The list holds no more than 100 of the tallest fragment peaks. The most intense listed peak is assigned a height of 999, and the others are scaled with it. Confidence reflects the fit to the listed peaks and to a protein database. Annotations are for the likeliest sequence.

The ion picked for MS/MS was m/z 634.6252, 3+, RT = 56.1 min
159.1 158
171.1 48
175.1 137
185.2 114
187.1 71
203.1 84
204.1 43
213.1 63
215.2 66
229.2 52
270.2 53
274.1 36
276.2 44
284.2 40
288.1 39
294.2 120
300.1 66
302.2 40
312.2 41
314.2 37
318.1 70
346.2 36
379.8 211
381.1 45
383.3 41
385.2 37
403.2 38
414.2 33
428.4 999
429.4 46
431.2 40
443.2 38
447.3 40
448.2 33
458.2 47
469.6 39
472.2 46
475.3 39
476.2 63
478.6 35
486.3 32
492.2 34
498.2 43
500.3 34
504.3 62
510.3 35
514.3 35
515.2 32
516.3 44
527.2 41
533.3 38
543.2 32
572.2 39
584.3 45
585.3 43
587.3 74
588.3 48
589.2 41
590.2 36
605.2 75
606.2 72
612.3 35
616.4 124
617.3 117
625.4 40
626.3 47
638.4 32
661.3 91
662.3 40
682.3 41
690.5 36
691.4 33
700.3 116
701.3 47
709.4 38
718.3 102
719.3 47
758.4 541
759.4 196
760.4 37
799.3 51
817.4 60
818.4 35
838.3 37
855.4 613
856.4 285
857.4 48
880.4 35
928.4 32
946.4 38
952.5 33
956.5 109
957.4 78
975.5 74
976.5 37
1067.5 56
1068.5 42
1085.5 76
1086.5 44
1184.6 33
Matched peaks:
346.2: y3
475.3: y4
661.3: y6
758.4: y7
379.8: y7(2+)
855.4: y8
428.4: y8(2+)
956.5: y9
1085.5: y10
543.2: y10(2+)
1184.6: y11
203.1: b2
318.1: b3
605.2: b5
718.3: b6
817.4: b7
946.4: b8
458.2: y4-NH3
799.3: b7-H2O
175.1: a2
700.3: b6-H2O or y13(2+)
159.1: Imm-W
662.3: y6 13C
719.3: b6 13C
759.4: y7 13C
818.4: b7 13C
856.4: y8 13C
957.4: y9 13C
1086.5: y10 13C
Potential peptides: {"DSDWTLVETPPGEEQAK": "90%"}
Modified residues: none
Chemical formula: C82H124N20O32
Monoisotopic mass: 1900.8691 Da
Precursor error: -8.0 ppm
Matched intensity: 57%
Cleavages seen: 11 of 16
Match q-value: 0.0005

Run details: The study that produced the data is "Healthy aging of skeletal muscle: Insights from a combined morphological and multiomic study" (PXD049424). Species: Homo sapiens. Sample conditions: material: skeletal muscle biopsy; clinical group: healthy (no neuromuscular disorder); extract: whole tissue protein lysate, tryptic digest. Digest: trypsin. Precursors were fragmented using HCD; instrument: Orbitrap Fusion Lumos. The fragment scans are low resolution (about ±0.5 m/z).